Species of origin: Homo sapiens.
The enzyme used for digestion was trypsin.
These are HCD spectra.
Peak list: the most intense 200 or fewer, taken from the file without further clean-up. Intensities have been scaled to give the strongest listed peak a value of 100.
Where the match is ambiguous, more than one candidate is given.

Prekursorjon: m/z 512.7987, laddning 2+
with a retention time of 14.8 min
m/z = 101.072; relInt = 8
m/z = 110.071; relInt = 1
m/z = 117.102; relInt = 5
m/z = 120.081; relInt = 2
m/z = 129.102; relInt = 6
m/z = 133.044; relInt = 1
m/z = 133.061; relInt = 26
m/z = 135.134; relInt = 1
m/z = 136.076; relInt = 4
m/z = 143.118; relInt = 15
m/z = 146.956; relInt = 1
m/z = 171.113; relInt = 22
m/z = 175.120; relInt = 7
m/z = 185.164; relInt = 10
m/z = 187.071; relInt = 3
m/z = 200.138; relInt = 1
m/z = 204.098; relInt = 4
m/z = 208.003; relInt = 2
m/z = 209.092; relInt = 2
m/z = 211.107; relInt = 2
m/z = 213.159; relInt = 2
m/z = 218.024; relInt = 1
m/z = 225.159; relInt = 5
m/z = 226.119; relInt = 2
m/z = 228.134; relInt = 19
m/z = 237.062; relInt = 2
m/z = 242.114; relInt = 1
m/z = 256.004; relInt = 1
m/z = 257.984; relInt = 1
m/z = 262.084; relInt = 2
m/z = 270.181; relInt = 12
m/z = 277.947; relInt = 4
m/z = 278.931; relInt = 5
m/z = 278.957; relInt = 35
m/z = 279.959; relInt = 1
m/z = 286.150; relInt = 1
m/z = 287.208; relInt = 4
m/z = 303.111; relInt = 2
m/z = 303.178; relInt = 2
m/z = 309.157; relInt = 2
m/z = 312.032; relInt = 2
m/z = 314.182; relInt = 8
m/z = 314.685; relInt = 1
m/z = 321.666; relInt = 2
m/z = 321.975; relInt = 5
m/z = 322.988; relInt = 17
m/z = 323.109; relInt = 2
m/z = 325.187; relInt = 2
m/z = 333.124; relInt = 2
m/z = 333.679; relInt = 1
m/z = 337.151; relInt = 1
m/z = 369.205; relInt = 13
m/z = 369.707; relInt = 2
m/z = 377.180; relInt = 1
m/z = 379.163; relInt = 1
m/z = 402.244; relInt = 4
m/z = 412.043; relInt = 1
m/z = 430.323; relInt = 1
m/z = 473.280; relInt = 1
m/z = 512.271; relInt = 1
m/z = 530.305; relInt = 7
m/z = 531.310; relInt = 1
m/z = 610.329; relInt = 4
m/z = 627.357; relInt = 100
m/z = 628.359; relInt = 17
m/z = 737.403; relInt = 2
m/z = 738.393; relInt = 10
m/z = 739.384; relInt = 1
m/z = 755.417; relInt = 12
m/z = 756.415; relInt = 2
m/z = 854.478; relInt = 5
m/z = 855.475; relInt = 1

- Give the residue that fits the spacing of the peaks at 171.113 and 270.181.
  A residue mass of 99.068, that of valine (V), matches the observed gap of 99.068.

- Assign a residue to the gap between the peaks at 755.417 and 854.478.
  Between the peaks lies a gap of 99.061, matching valine (V), for which the residue mass is 99.068.

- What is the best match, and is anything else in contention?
  GLVQPGAVQR (99%)

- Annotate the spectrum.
  y1+	175.120
y2+	303.178
y3+	402.244
y4+	473.280
y5+	530.305
y6+	627.357
y6++	314.182
y7+	755.417
y8+	854.478
b2+	171.113
b3+	270.181
y2-NH3+	286.150
y6-NH3+	610.329
y7-NH3+	738.393
a2+	143.118
internal LV-CO	185.164
internal VQ-CO	200.138
internal LV	213.159
internal QP	226.119
internal VQ	228.134
internal VQP	325.187
imm. Q	101.072
y6++ iso1	314.685
y5+ iso1	531.310
y6+ iso1	628.359
y7+ iso1	756.415
y8+ iso1	855.475

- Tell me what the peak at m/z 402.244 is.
  The peak at m/z 402.244 is the ion y3+, which here means the last 3 residues (VQR), charge 1+.

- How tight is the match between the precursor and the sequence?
  The m/z calculates to 512.7985, so the error is +0.3 ppm.

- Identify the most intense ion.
  The ion y6+ gives the peak at m/z 627.357; it corresponds to the last 6 residues (PGAVQR), charge 1+.